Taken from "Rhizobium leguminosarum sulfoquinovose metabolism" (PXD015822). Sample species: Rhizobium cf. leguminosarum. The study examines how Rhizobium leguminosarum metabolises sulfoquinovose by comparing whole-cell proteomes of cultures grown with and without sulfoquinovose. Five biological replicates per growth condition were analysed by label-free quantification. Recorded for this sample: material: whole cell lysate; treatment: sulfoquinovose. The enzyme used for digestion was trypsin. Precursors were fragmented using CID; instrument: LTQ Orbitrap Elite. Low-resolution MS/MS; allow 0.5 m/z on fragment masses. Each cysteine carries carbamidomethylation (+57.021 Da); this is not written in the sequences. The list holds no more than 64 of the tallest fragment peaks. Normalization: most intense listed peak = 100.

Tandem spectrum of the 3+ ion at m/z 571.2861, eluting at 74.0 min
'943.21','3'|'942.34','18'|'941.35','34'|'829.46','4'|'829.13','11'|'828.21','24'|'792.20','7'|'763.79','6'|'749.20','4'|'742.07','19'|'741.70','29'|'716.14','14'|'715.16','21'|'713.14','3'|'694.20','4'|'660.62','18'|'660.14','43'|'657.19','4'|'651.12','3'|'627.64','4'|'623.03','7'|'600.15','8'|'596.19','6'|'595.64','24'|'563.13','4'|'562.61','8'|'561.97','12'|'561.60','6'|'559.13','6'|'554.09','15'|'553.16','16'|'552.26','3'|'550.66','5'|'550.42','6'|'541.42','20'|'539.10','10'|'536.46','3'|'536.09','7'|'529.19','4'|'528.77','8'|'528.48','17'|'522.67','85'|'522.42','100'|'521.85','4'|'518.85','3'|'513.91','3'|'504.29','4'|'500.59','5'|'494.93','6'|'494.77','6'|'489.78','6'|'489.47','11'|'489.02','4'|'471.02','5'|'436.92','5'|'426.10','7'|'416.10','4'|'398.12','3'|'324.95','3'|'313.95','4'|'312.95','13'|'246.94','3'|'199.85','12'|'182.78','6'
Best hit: AGTYELVFHAGDYLR
Posterior probability: 0.99
Mods: none
Calculated monoisotopic mass: 1710.8366 Da
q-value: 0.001
Order not fixed by the main ion series: A1-G2, F8-H9, A10-R15
Matched peaks: y8 2+ 489.78, b5-H2O 504.29, b5 522.42, y13 3+ 528.77, y9 2+ 539.10, y10 2+ 595.64, y11 2+ 660.14, y6 694.20, y12 2+ 741.70